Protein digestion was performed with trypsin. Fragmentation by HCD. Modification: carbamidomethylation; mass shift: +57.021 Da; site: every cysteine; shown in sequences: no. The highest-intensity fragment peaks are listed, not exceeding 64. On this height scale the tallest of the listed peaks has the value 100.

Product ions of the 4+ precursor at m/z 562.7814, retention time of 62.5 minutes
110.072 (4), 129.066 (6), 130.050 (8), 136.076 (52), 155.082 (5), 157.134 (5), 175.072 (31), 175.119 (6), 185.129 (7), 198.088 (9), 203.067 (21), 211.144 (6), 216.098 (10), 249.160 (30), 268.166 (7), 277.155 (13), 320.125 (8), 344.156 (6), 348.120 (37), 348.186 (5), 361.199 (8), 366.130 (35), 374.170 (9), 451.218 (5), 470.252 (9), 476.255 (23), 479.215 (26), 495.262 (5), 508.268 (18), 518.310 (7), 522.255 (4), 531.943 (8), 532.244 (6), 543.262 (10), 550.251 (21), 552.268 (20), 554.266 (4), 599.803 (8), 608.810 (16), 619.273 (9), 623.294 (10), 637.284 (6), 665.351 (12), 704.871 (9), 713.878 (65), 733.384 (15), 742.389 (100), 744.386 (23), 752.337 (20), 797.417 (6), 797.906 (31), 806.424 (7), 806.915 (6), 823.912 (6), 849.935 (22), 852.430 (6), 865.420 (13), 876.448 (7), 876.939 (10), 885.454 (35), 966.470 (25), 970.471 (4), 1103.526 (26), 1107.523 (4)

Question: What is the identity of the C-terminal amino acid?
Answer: Arginine [R].

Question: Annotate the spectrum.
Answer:
y1: 175.119
y2: 361.199
y3: 508.268
y4: 623.294
y5: 752.337
y6: 865.420
y7: 966.470
y8: 1103.526
y8^2: 552.268
y9^2: 608.810
y10^2: 665.351
y11^2: 713.878
y11^3: 476.255
y12^2: 742.389
y12^3: 495.262
y13^2: 806.424
y14^2: 849.935
y15^2: 885.454
b2: 203.067
b3: 366.130
b4: 479.215
b5: 550.251
b6: 637.284
y8-18^2: 543.262
y9-18^2: 599.803
y11-18^2: 704.871
y12-18^2: 733.384
y13-18^2: 797.417
y13-17^2: 797.906
y15-18^2: 876.448
y15-17^2: 876.939
b3-18: 348.120
b5-18: 532.244
b6-18: 619.273
a2: 175.072
a4: 451.218
a5: 522.255
int(GP): 155.082
int(IA-28): 157.134
int(IA): 185.129
int(SQ-18): 198.088
int(PL): 211.144
int(SQ): 216.098
int(YI-28): 249.160
int(GPL): 268.166
int(YI): 277.155
int(ASQG): 344.156
Imm-H: 110.072
Imm-Y: 136.076

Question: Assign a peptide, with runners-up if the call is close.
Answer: {"DSYIASQGPLLHTIEDFWR": "99%"}

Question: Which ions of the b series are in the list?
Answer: b2, b3, b4, b5 and b6.

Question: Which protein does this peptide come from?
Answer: Receptor-type tyrosine-protein phosphatase alpha (PTPRA, P18433), residues 601 to 619.